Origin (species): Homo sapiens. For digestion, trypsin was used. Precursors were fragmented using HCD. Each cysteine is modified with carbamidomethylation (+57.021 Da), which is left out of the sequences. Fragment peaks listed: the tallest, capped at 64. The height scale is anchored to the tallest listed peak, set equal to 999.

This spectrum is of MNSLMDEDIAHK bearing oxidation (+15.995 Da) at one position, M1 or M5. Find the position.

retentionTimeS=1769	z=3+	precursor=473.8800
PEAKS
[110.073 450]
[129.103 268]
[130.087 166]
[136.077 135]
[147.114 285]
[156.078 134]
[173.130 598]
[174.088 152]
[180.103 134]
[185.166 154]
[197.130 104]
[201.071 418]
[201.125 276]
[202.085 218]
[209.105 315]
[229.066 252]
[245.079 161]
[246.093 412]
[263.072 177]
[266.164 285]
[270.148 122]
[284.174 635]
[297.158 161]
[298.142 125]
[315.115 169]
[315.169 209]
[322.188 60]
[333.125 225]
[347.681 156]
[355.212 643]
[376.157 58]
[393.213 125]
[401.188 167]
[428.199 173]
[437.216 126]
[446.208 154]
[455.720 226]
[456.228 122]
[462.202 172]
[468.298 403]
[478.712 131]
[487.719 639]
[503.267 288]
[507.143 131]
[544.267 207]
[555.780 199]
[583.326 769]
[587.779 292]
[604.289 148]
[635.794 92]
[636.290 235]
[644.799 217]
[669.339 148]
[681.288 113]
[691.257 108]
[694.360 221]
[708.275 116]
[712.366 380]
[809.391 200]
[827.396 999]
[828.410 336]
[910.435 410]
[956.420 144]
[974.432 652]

Modified at M5: MNSLM(ox)DEDIAHK. Ion(s) b2+ at 246.093, y8++ at 487.719 and y8+ at 974.432: match for M5, no match for M1.

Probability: 90%
Peak labels: y1+ = 147.114; y2+ = 284.174; y3+ = 355.212; y4+ = 468.298; y5+ = 583.326; y6+ = 712.366; y7+ = 827.396; y8+ = 974.432; y8++ = 487.719; y9++ = 544.267; y10++ = 587.779; y11++ = 644.799; b2+ = 246.093; b3+ = 333.125; b4+ = 446.208; b6+ = 708.275; y1-H2O+ = 129.103; y1-NH3+ = 130.087; y2-H2O+ = 266.164; y6-H2O+ = 694.360; y6-H2O++ = 347.681; y7-H2O+ = 809.391; y8-CH4SO+ = 910.435; y8-H2O+ = 956.420; y8-CH4SO++ = 455.720; y8-H2O++ = 478.712; y10-CH4SO++ = 555.780; y11-H2O++ = 635.794; y11-NH3++ = 636.290; b2-NH3+ = 229.066; b3-H2O+ = 315.115; b4-H2O+ = 428.199; internal SL-CO = 173.130; internal NS-CO = 174.088; internal SL = 201.125; internal NS = 202.085; internal AH = 209.105; internal DE = 245.079; internal M(ox)D = 263.072; internal NSL-H2O = 297.158; internal NSL = 315.169; internal IAH = 322.188; internal LM(ox)D = 376.157; internal DIAH = 437.216; internal M(ox)DED = 507.143; imm H = 110.073